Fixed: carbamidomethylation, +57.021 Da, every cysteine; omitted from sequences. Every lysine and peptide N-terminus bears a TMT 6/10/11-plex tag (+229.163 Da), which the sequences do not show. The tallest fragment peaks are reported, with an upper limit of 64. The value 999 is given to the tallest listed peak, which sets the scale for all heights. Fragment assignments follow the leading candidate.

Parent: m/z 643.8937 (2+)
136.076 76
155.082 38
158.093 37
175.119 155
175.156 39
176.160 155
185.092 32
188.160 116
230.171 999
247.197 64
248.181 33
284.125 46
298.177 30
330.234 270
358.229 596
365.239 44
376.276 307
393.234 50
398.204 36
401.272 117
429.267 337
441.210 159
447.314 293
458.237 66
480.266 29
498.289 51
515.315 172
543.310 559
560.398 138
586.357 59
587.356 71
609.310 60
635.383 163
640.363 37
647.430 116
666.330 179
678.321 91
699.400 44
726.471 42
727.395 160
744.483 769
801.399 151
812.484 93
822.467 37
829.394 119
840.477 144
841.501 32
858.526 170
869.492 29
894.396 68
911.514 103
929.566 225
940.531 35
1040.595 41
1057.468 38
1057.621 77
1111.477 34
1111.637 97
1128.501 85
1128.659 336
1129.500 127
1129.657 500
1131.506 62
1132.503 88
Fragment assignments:
int. PS	185.092
cleaved tag	230.171
int. PSL	298.177
a1	330.234
b1	358.229
y1	376.276
a2	401.272
b2	429.267
y2	447.314
a3	515.315
b3	543.310
y3	560.398
prec-NH3²⁺	635.383
b4	640.363
y4	647.430
a5	699.400
y5-H2O	726.471
b5	727.395
y5	744.483
a6	812.484
b6-H2O	822.467
b6	840.477
y6-NH3	841.501
y6	858.526
b7	911.514
y7	929.566
Candidate: QANPSLAK
ID confidence: confident, 99%
Elemental formula: C51[13C]8H101N13[15N]2O16; Matched intensity: 63%; Protein match: Glycogen phosphorylase (GPH1, P06738); Residues: 547-554; Protein's organism: Saccharomyces cerevisiae; Measured neutral mass: 1285.773 Da

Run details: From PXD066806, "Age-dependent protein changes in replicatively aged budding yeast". Material from Saccharomyces cerevisiae was analysed. Experimental condition: strain: BY4743 (diploid); material: isolated nuclei. Protease: trypsin. Instrument = Q Exactive.